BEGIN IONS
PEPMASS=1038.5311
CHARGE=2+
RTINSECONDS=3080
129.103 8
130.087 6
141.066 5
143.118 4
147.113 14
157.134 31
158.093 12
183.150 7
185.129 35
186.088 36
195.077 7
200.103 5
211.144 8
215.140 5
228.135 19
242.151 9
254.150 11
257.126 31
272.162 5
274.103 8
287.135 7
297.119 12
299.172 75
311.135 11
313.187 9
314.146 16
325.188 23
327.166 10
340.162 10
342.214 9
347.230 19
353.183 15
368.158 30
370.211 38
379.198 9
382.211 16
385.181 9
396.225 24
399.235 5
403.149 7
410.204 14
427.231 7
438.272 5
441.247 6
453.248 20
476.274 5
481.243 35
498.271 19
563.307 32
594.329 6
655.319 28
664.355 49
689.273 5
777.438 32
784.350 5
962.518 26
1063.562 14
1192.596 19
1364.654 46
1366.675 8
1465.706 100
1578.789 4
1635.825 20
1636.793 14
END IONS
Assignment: ALNAAGITGDETGQLTSESLK
Posterior probability: 0.99
Not ruled out: none
Modifications: none | Matched intensity: 74% | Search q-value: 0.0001 | Source protein: phenylalanine--tRNA ligase (HMPREF9195_00394, A0AA87TFL4) | Protein positions: 211-231 | Measured neutral mass: 2075.048 Da
Fragment ions: 147.113 -> y1; 347.230 -> y3; 476.274 -> y4; 563.307 -> y5; 664.355 -> y6; 777.438 -> y7; 962.518 -> y9; 1063.562 -> y10; 1192.596 -> y11; 1364.654 -> y13; 1465.706 -> y14; 1578.789 -> y15; 1635.825 -> y16; 185.129 -> b2; 299.172 -> b3; 370.211 -> b4; 441.247 -> b5; 498.271 -> b6; 129.103 -> y1-18; 130.087 -> y1-17; 353.183 -> b4-17; 481.243 -> b6-17; 594.329 -> b7-17; 157.134 -> a2; 342.214 -> a4; 158.093 -> int(NA-28); 186.088 -> int(NA); 200.103 -> int(AAG); 215.140 -> int(IT); 228.135 -> int(LN); 242.151 -> int(QL); 254.150 -> int(GIT-18); 257.126 -> int(NAA); 272.162 -> int(GIT); 274.103 -> int(TGD); 287.135 -> int(TGQ); 313.187 -> int(AAGI); 314.146 -> int(NAAG); 403.149 -> int(TGDE)

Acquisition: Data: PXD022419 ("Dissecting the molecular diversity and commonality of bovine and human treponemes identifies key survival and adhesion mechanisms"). Conditions of this sample: organism: Treponema sp. T19; material: cell pellet. Digestion protease: trypsin. Note that the instrument was Q Exactive.